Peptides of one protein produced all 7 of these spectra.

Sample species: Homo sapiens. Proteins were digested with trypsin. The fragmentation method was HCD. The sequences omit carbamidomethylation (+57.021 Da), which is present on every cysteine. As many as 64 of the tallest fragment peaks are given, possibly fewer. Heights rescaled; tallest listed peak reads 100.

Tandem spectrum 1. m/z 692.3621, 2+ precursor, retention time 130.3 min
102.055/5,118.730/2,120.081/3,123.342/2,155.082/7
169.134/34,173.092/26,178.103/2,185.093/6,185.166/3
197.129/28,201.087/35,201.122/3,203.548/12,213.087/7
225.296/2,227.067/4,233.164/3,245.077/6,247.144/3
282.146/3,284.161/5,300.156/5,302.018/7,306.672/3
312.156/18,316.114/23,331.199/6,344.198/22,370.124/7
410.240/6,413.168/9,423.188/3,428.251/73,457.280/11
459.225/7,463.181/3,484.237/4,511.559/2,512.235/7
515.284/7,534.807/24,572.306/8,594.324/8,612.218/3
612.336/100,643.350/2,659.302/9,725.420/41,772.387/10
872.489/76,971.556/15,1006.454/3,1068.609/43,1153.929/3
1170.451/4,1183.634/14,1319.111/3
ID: AEDPVFLPSPPSK, 0.99
Ions assigned:
102.055 → immonium E
120.081 → immonium F
169.134 → PV-CO internal
173.092 → a2
185.093 → PS internal
197.129 → PV internal
201.087 → b2
213.087 → DP internal
227.067 → ED-H2O internal
245.077 → ED internal
247.144 → VF internal
282.146 → PSP internal
306.672 → y6++
312.156 → DPV internal
316.114 → b3
331.199 → y3
344.198 → PVF internal
410.240 → y4-H2O
413.168 → b4
428.251 → y4
457.280 → PVFL internal
459.225 → DPVF internal
512.235 → b5
515.284 → y5
534.807 → y10++
594.324 → y6-H2O
612.336 → y6
659.302 → b6
725.420 → y7
772.387 → b7
872.489 → y8
971.556 → y9
1068.609 → y10
1183.634 → y11

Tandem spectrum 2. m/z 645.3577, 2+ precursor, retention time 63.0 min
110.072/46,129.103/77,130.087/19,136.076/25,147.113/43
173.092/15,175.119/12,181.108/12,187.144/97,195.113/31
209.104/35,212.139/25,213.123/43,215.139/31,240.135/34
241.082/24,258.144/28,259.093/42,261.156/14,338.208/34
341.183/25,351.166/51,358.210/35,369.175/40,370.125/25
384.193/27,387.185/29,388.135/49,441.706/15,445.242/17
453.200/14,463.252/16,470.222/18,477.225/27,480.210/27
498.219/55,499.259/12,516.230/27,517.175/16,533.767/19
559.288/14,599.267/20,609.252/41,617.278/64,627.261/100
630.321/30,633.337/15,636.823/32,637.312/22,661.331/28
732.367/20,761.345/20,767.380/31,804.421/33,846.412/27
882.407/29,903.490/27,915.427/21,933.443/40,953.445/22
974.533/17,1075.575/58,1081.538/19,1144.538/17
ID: TITAVNNLGTASK, 0.99
Ions assigned:
129.103 → y1-H2O
130.087 → y1-NH3
147.113 → y1
187.144 → a2
215.139 → b2
445.242 → y5-H2O
463.252 → y5
804.421 → y8
903.490 → y9
974.533 → y10
1075.575 → y11

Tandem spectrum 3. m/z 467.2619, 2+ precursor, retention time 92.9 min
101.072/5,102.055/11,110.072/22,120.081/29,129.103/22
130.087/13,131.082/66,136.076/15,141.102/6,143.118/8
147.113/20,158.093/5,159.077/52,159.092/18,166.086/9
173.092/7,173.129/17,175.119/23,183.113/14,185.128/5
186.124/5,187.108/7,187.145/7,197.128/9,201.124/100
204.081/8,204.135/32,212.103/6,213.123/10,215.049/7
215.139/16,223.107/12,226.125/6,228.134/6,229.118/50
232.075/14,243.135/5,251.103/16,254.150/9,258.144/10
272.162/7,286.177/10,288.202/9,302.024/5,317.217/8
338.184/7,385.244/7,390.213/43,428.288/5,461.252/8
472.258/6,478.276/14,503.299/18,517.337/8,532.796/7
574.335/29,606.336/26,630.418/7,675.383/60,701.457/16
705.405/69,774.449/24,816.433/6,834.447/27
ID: VEVQW[+3.9949]LR, 0.90
Ions assigned:
101.072 → immonium Q
102.055 → immonium E
158.093 → y1-NH3
159.092 → immonium W
175.119 → y1
201.124 → a2
229.118 → b2
288.202 → y2
461.252 → y3-NH3
478.276 → y3
606.336 → y4
705.405 → y5
816.433 → y6-H2O
834.447 → y6

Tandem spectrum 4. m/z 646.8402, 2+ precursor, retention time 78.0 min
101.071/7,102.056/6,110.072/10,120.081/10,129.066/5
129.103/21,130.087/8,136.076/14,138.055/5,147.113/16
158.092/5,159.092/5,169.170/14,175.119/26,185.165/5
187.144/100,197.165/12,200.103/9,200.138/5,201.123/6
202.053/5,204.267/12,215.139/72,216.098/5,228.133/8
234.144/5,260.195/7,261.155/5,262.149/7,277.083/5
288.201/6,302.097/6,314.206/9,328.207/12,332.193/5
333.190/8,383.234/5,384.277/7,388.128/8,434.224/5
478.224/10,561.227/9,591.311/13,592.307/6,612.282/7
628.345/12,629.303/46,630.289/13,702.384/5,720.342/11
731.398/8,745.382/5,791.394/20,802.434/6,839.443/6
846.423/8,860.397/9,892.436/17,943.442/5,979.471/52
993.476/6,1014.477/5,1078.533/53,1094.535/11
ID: TIVSTAQ[+0.9840]ISESR, 0.99
Ions assigned:
102.056 → immonium E
158.092 → y1-NH3
175.119 → y1
187.144 → a2
201.123 → IS internal
215.139 → b2
262.149 → y2
314.206 → b3
383.234 → b4-H2O
478.224 → y4
591.311 → y5
720.342 → y6
791.394 → y7
892.436 → y8
979.471 → y9
1078.533 → y10

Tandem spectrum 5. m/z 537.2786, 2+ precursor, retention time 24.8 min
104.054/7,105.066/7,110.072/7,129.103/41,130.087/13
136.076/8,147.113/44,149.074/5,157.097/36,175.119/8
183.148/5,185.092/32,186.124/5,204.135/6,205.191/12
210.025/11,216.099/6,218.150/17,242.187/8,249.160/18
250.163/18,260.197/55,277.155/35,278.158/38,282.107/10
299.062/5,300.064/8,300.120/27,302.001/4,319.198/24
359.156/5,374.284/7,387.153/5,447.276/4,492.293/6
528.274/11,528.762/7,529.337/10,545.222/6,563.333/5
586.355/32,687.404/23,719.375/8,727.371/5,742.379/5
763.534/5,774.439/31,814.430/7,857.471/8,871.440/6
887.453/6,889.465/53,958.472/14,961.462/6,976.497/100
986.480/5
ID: PSDSTGPITAK, 0.99
Ions assigned:
129.103 → y1-H2O
130.087 → y1-NH3
147.113 → y1
157.097 → a2
185.092 → b2
218.150 → y2
282.107 → b3-H2O
300.120 → b3
319.198 → y3
359.156 → a4
387.153 → b4
528.274 → precursor-H2O++
528.762 → precursor-NH3++
529.337 → y5
545.222 → b6
586.355 → y6
687.404 → y7
774.439 → y8
889.465 → y9
976.497 → y10

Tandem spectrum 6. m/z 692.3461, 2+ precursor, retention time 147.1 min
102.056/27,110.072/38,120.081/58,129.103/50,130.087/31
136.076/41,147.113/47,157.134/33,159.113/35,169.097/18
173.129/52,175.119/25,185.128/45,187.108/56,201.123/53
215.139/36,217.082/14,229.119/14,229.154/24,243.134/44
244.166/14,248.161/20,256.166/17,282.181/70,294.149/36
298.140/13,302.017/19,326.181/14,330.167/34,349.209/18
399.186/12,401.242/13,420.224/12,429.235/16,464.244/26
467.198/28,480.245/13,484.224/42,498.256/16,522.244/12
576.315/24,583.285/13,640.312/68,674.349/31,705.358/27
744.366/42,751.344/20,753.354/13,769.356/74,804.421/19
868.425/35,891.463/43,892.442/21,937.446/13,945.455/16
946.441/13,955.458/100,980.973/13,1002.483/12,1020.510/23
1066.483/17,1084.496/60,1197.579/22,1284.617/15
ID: VSLESVEGVW[+3.9949]M[+15.9949]K, 0.90
Ions assigned:
102.056 → immonium E
129.103 → y1-H2O
130.087 → y1-NH3
147.113 → y1
159.113 → a2
169.097 → b2-H2O
173.129 → SL-CO internal
187.108 → b2
201.123 → SL internal
215.139 → LE-CO internal
217.082 → ES internal
229.119 → VE internal
243.134 → LE internal
282.181 → b3-H2O
294.149 → y2
330.167 → SLE internal
401.242 → a4
420.224 → y3-CH4SO
429.235 → b4
467.198 → y3-NH3
484.224 → y3
498.256 → b5-H2O
576.315 → y5-CH4SO
640.312 → y5
705.358 → y6-CH4SO
751.344 → y6-H2O
769.356 → y6
804.421 → y7-CH4SO
868.425 → y7
891.463 → y8-CH4SO
937.446 → y8-H2O
955.458 → y8
1066.483 → y9-H2O
1084.496 → y9
1197.579 → y10
1284.617 → y11

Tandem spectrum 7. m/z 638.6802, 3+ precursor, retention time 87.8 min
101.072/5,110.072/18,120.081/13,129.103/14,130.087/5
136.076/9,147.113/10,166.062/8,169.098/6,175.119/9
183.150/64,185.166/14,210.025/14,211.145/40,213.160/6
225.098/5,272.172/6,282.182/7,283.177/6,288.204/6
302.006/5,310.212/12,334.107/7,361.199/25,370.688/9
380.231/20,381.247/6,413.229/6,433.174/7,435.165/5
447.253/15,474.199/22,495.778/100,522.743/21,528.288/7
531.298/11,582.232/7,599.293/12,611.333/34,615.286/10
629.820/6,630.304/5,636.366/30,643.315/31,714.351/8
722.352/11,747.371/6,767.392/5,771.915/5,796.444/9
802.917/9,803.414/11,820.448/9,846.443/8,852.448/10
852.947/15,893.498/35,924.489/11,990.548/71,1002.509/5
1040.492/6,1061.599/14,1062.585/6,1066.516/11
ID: PIVAM[+15.9949]DPIAPPGKPQNPR, 0.99
Ions assigned:
101.072 → immonium Q
169.098 → AP internal
175.119 → y1
183.150 → a2
185.166 → IV-CO internal
211.145 → b2
213.160 → IV internal
272.172 → y2
282.182 → PIA internal
283.177 → PGK internal
310.212 → b3
334.107 → AM[+15.9949]D internal
380.231 → PPGK internal
381.247 → b4
433.174 → VAM[+15.9949]D internal
447.253 → y8++
495.778 → y9++
528.288 → b5
531.298 → y10++
611.333 → y5
636.366 → y12++
643.315 → b6
722.352 → b7-H2O
767.392 → y14++
796.444 → y7
802.917 → y15++
803.414 → y15++ isotope
820.448 → y16-CH4SO++
852.448 → y16++
852.947 → y16++ isotope
893.498 → y8
924.489 → b9
990.548 → y9

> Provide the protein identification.
Titin (TTN, Q8WZ42).